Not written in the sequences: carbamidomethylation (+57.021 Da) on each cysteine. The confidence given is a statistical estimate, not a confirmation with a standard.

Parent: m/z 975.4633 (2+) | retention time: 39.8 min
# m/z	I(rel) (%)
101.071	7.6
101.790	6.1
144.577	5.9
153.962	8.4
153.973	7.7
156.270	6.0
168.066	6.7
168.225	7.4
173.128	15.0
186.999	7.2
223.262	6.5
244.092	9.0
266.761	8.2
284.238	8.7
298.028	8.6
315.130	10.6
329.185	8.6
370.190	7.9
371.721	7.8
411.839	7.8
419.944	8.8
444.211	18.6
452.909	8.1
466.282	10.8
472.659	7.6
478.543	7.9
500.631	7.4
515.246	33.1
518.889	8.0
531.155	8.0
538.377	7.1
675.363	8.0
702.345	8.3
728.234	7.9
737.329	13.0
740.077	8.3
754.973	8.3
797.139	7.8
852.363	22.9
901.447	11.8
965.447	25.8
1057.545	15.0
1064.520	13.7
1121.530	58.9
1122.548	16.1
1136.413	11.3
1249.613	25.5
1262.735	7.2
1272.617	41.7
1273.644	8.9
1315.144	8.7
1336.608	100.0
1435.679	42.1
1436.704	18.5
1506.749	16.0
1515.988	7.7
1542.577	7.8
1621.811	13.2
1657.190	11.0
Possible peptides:
#1 SLQDAVSQGVIDQDM(ox)ATR (99%)
Molecular formula: C78H132N24O32S
Calculated monoisotopic mass: 1948.9160 Da
Error: -2.0 ppm
Share of listed intensity explained: 57%
Cleavages seen: 10 of 17
Protein match: Desmoplakin (DSP, P15924)
Protein positions: 2670-2687
Organism: Homo sapiens
Residues whose order the peaks leave open: S1-Q3, Q13-R18
Peak annotations:
immonium Q: 101.071
a2: 173.128
QD internal: 244.092
QDA internal: 315.130
b3: 329.185
b4: 444.211
b5: 515.246
y6: 737.329
y7: 852.363
y8-CH4SO: 901.447
y8: 965.447
y9: 1064.520
y10: 1121.530
y11: 1249.613
y12-CH4SO: 1272.617
y12: 1336.608
y13: 1435.679
y14: 1506.749

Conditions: The sample derives from Homo sapiens. Fragmentation method: HCD.